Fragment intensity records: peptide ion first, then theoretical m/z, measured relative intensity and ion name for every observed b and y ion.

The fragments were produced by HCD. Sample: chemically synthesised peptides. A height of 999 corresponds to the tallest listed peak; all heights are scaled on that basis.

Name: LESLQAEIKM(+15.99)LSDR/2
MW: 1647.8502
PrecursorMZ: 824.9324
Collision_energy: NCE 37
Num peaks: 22
175.119 697 y1
243.134 999 b2
290.146 86 y2
330.166 786 b3
377.178 183 y3
439.742 25 y7++
443.250 46 b4
490.262 208 y4
539.782 27 y9++
571.309 27 b5
603.811 41 y10++
636.847 29 b11++
637.297 183 y5
642.346 45 b6
660.353 48 y11++
703.869 101 y12++
765.392 207 y6
771.388 29 b7
878.476 205 y7
1007.519 311 y8
1078.556 449 y9
1206.615 137 y10

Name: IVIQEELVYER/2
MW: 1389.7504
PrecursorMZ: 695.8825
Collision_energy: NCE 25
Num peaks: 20
175.119 76 y1
213.160 999 b2
304.162 96 y2
326.244 219 b3
454.302 73 b4
467.225 457 y3
533.264 191 y8++
566.293 305 y4
583.345 77 b5
589.806 905 y9++
639.340 52 y10++
679.377 210 y5
712.388 137 b6
808.420 385 y6
825.472 94 b7
924.540 82 b8
937.463 996 y7
1065.521 913 y8
1178.605 923 y9
1277.674 48 y10

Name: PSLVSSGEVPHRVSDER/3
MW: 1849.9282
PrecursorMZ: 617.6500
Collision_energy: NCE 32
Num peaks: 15
175.119 220 y1
185.092 362 b2
298.176 335 b3
304.162 808 y2
397.245 77 b4
498.254 76 y8++
547.789 100 y9++
605.289 43 y5
640.821 125 y11++
684.337 256 y12++
727.853 999 y13++
774.394 60 b15++
777.387 566 y14++
833.929 321 y15++
877.445 408 y16++

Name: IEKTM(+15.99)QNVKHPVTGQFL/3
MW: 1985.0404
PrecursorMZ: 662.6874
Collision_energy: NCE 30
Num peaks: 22
132.102 431 y1
243.134 172 b2
279.170 646 y2
371.229 22 b3
472.277 35 b4
513.790 22 y9++
613.322 105 b10++
619.312 92 b5
661.848 50 b11++
711.382 224 b12++
747.371 25 b6
757.893 37 y13++
761.419 52 y7
761.906 82 b13++
790.417 232 b14++
854.446 999 b15++
872.464 110 y15++
927.980 230 b16++
936.985 87 y16++
960.482 55 b8
1026.573 32 y9
1088.577 36 b9

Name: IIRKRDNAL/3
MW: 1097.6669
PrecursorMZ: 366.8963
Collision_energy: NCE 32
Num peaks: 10
132.102 449 y1
203.139 61 y2
227.175 40 b2
334.240 175 b5++
391.753 999 b6++
436.757 69 y7++
448.775 909 b7++
484.293 171 b8++
493.299 165 y8++
511.371 57 b4

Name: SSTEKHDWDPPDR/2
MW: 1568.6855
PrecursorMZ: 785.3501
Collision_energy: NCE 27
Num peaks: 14
175.119 49 y1
387.199 15 y3
405.162 13 b4
484.251 654 y4
519.225 17 y8++
533.257 15 b5
583.273 24 y9++
785.342 999 b7
785.358 999 y6
900.385 45 y7
1037.443 59 y8
1086.449 454 b9
1165.538 15 y9
1395.581 13 b12

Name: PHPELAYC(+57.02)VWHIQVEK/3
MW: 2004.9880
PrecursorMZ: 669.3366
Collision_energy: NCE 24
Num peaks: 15
147.113 15 y1
235.119 479 b2
276.155 12 y2
470.256 8 y7++
503.282 24 y4
519.790 8 y8++
574.298 11 b5
616.366 11 y5
695.822 14 b11++
752.364 23 b12++
753.425 34 y6
773.398 31 y12++
886.445 999 y14++
930.448 15 b15++
939.505 28 y7